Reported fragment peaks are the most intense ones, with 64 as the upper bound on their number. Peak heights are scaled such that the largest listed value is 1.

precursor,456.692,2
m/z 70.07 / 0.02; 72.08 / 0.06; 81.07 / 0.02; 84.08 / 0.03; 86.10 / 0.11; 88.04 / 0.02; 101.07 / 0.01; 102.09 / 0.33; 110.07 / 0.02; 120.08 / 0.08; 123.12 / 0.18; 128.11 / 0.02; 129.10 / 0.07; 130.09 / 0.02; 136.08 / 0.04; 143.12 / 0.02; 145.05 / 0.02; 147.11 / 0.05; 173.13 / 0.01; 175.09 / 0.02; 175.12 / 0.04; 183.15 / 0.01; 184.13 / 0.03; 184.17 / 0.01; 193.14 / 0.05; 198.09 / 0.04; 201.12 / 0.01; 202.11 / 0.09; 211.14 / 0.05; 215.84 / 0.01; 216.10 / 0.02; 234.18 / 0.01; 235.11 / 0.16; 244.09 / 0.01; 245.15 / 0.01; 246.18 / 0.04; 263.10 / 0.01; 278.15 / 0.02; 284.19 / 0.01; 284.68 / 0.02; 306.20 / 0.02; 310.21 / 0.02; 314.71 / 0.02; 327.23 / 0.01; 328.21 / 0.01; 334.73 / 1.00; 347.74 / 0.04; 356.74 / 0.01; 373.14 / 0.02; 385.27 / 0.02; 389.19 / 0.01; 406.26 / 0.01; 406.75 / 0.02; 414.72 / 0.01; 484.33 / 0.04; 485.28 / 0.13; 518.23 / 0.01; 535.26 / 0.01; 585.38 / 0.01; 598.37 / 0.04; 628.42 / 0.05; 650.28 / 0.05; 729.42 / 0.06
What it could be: {"DFDQEMK": "tentative, 60%"}
Peak assignments:
ion	m/z
Imm-K-NH3	84.08
a(1)	88.04
Imm-Q	101.07
Imm-F	120.08
y(1)-H2O	129.10
y(1)-NH3	130.09
y(1)	147.11
a(2)	235.11
b(2)	263.10
y(2)	278.15
y(3)-H2O	389.19
y(4)-NH3	518.23
y(4)	535.26
y(5)	650.28

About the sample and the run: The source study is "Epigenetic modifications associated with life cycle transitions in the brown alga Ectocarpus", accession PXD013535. Taxon: Ectocarpus siliculosus. Proteins were digested with trypsin. For these measurements the instrument was Q Exactive HF-X and fragmentation was done by HCD.